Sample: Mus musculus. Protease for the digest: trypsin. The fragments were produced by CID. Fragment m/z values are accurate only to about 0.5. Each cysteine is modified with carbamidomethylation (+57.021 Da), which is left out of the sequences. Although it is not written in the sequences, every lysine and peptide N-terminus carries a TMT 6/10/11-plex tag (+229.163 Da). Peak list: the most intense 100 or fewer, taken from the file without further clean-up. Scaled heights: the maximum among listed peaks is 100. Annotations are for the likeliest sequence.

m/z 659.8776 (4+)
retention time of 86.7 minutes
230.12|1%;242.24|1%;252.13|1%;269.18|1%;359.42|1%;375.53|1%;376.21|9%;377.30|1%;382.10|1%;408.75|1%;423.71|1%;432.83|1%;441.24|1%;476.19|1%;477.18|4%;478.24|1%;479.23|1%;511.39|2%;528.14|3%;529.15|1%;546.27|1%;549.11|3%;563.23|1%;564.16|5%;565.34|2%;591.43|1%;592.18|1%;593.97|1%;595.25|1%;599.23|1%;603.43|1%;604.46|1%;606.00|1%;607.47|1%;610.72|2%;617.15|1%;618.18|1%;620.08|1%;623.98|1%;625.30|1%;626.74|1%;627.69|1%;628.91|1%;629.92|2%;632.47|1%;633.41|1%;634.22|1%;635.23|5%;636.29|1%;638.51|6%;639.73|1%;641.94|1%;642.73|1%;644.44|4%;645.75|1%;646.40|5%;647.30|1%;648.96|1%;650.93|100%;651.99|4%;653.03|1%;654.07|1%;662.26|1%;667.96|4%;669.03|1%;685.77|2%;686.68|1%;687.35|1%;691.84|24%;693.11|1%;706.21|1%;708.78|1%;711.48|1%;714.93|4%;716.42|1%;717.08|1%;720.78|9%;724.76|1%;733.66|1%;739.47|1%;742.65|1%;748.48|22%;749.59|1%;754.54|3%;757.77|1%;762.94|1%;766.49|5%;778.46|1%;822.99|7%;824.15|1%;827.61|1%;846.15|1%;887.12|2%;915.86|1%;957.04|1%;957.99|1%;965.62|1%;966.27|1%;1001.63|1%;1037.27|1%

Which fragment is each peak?
- 376.21: y_1
- 377.30: y_1 isotope
- 477.18: y_2
- 478.24: y_2 isotope
- 564.16: y_3
- 565.34: y_3 isotope
- 635.23: y_4
- 636.29: y_4 isotope
- 720.78: y_16-18(3+)
- 766.49: b_9(2+)
- 822.99: b_10(2+)
- 887.12: b_11(2+)

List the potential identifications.
1. QTKPEFDQVLQGTAASTK (99%)

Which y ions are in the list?
y1, y2, y3 and y4.